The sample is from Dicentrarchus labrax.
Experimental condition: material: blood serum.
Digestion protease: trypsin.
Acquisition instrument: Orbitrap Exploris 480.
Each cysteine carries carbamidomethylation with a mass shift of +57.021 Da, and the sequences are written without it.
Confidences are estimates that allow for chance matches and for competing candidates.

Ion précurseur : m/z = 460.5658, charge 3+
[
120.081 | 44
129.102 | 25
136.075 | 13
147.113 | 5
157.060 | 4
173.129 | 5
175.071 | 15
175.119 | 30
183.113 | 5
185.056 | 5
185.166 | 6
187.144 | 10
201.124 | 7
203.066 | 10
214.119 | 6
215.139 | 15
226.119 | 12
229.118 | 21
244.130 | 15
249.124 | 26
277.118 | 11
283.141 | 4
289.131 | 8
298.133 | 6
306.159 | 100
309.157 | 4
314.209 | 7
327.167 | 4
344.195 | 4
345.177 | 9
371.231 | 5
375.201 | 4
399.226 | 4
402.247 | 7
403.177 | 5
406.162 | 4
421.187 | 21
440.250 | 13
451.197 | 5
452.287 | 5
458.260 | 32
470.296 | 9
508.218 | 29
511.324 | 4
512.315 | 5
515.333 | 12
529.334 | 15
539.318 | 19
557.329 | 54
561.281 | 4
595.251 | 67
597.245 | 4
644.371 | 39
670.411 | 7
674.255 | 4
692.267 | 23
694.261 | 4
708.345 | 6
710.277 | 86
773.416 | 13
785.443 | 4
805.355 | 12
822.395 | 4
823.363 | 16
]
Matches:
1. DKTLVLDSSDMR (0.99)
Mods: none
Chemical formula: C56H98N16O22S
Monoisotopic mass: 1378.6762 Da
Bonds covered: 10 of 11
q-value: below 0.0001
Protein: B30.2/SPRY domain-containing protein (si:ch211-14a17.10, A0A8P4GA14)
Position in protein: 1173-1184
Neutral mass: 1378.676 Da
Fragment matches:
[
120.081 | 44 (n/a)
129.102 | 25 (n/a)
136.075 | 13 (n/a)
147.113 | 5 (n/a)
157.060 | 4 (int SS-H2O)
173.129 | 5 (n/a)
175.071 | 15 (int SS)
175.119 | 30 (y(1))
183.113 | 5 (n/a)
185.056 | 5 (int DS-H2O)
185.166 | 6 (n/a)
187.144 | 10 (int TL-CO)
201.124 | 7 (int LD-CO)
203.066 | 10 (int DS)
214.119 | 6 (n/a)
215.139 | 15 (int TL)
226.119 | 12 (b(2)-H2O)
229.118 | 21 (int LD)
244.130 | 15 (b(2))
249.124 | 26 (n/a)
277.118 | 11 (n/a)
283.141 | 4 (n/a)
289.131 | 8 (y(2)-NH3)
298.133 | 6 (n/a)
306.159 | 100 (y(2))
309.157 | 4 (n/a)
314.209 | 7 (int TLV)
327.167 | 4 (b(3)-H2O)
344.195 | 4 (n/a)
345.177 | 9 (b(3))
371.231 | 5 (n/a)
375.201 | 4 (n/a)
399.226 | 4 (n/a)
402.247 | 7 (n/a)
403.177 | 5 (y(3)-H2O)
406.162 | 4 (n/a)
421.187 | 21 (y(3))
440.250 | 13 (b(4)-H2O)
451.197 | 5 (n/a)
452.287 | 5 (n/a)
458.260 | 32 (b(4))
470.296 | 9 (n/a)
508.218 | 29 (y(4))
511.324 | 4 (n/a)
512.315 | 5 (n/a)
515.333 | 12 (n/a)
529.334 | 15 (a(5))
539.318 | 19 (b(5)-H2O)
557.329 | 54 (b(5))
561.281 | 4 (n/a)
595.251 | 67 (y(5))
597.245 | 4 (n/a)
644.371 | 39 (n/a)
670.411 | 7 (b(6))
674.255 | 4 (n/a)
692.267 | 23 (y(6)-H2O)
694.261 | 4 (n/a)
708.345 | 6 (n/a)
710.277 | 86 (y(6))
773.416 | 13 (n/a)
785.443 | 4 (b(7))
805.355 | 12 (y(7)-H2O)
822.395 | 4 (n/a)
823.363 | 16 (y(7))
]
Likely interfering peptide: FEEILNR (2+), giving 277.12 (b(2)) | 402.25 (y(3)) | 406.16 (b(3)) | 515.33 (y(4)) | 644.37 (y(5)) | 773.42 (y(6))